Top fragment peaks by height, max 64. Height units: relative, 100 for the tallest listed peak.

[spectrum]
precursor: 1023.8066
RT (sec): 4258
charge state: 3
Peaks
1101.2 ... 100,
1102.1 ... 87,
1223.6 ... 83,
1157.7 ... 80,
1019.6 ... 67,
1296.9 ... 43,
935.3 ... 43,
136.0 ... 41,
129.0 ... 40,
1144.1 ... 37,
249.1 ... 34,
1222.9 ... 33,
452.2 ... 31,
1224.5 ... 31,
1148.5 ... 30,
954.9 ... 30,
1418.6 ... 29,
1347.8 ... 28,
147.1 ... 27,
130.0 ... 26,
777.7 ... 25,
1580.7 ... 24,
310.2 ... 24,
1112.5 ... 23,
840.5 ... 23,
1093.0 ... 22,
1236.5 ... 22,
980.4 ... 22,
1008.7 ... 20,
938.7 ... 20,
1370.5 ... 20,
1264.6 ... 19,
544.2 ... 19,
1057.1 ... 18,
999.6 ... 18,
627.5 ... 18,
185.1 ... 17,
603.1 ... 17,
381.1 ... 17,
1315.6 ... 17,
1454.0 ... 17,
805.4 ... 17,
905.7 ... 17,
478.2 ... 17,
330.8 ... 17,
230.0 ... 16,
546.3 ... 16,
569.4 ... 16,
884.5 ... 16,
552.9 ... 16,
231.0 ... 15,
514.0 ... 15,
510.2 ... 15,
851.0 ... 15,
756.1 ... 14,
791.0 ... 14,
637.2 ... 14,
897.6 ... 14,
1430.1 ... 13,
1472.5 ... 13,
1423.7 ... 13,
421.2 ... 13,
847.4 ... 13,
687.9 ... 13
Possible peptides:
  FTQTM(ox)MIYENDVYYYRPGLTDAAYK (65%)
  FTQTMM(ox)IYENDVYYYRPGLTDAAYK (35%)
The doubt is over which residue is modified.
Measured neutral mass: 3068.398 Da
Identified fragments, taking the likeliest candidate:
- y(1), 147.1
- y(2), 310.2
- y(3), 381.1
- y(4), 452.2
- y(10)^2, 546.3
- y(13), 1580.7
- y(13)^2, 791.0
- y(14)^2, 840.5
- y(16)^2, 954.9
- y(16)^3, 637.2
- y(17)^2, 1019.6
- y(18)^2, 1101.2
- y(19)^2, 1157.7
- y(20)^2, 1222.9
- y(21)^2, 1296.9
- b(2), 249.1
- b(4), 478.2
- y(1)-H2O, 129.0
- y(19)-H2O^2, 1148.5
- imm Y, 136.0

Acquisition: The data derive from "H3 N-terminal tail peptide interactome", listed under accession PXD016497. The material is from Xenopus laevis. The sample: material: egg extract; extract: biotinylated H3.3 N-terminal tail peptide pull-down, streptavidin beads. Protease used: trypsin. Fragmentation by HCD; spectra measured on Orbitrap Fusion. Fragment masses are of low resolution, good to about 0.5 m/z.